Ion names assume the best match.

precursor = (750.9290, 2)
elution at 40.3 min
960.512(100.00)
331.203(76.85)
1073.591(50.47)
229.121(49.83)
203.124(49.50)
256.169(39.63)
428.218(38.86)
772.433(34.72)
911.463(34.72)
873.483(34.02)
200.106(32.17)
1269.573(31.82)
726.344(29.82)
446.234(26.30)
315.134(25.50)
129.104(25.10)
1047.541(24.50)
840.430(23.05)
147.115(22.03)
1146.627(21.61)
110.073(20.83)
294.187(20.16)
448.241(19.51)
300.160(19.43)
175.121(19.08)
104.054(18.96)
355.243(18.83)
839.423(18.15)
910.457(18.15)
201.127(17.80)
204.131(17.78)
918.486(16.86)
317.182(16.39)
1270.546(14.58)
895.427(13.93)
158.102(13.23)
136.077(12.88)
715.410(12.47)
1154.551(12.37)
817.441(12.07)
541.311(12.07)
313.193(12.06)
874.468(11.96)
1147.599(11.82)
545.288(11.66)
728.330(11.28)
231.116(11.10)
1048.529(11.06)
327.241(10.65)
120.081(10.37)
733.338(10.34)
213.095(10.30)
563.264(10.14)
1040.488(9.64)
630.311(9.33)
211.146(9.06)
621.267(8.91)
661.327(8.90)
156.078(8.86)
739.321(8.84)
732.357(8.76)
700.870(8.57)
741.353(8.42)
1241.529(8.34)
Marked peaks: 147.115 is y(1), 204.131 is y(2), 873.483 is y(8), 960.512 is y(9), 200.106 is b(2), 541.311 is b(5)
Top candidate: QARGKSWAGLELGK
Posterior probability: 0.90
Competing matches: -
Theoretical neutral mass: 1499.8209 Da; Precursor error: +15.0 ppm; Explained intensity: 16%; Precursor neutral mass: 1499.843 Da

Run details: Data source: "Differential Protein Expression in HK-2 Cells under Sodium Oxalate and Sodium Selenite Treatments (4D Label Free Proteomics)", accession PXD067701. The biological source of the sample is Homo sapiens. Sample details: strain: HK-2; material: cells; treatment: sodium oxalate. Cleavage enzyme: trypsin. Spectra were recorded on Q Exactive using HCD fragmentation.